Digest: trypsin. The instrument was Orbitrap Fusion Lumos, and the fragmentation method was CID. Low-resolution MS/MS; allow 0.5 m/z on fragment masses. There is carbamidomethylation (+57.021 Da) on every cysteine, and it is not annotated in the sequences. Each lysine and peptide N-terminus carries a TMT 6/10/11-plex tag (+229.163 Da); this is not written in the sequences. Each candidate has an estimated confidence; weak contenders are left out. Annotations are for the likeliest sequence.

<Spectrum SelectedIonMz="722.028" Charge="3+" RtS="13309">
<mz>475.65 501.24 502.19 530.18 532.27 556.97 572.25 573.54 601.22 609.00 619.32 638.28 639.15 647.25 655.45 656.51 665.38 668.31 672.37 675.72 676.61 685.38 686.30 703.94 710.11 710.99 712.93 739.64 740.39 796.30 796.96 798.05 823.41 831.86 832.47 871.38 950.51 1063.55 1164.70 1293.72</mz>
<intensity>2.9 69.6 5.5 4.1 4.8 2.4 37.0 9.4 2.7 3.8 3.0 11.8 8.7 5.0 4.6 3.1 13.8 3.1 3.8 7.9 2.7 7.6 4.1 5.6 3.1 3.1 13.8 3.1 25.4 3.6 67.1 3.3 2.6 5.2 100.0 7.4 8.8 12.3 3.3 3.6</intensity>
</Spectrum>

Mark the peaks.
501.24  y4
572.25  y5 +A
685.38  y6 +L
871.38  y8 +GE
950.51  b6
1063.55  b7 +L
1164.70  b8 +T
1293.72  b9 +E
647.25  b9++
740.39  b11++ +GE
796.96  b12++ +L
832.47  b13++ +A
668.31  y6-NH3
638.28  b9-H2O++
502.19  y4 isotope
686.30  y6 isotope

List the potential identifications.
FFDPDVLTEGELAPNDR
Certainty: very high, 99%

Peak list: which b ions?
b6, b7, b8, b9, b11, b12 and b13.

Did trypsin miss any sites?
Zero.

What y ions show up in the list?
y4, y5, y6 and y8.

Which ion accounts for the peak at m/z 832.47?
At m/z 832.47: b13++, corresponding to the first 13 residues (FFDPDVLTEGELA), charge 2+.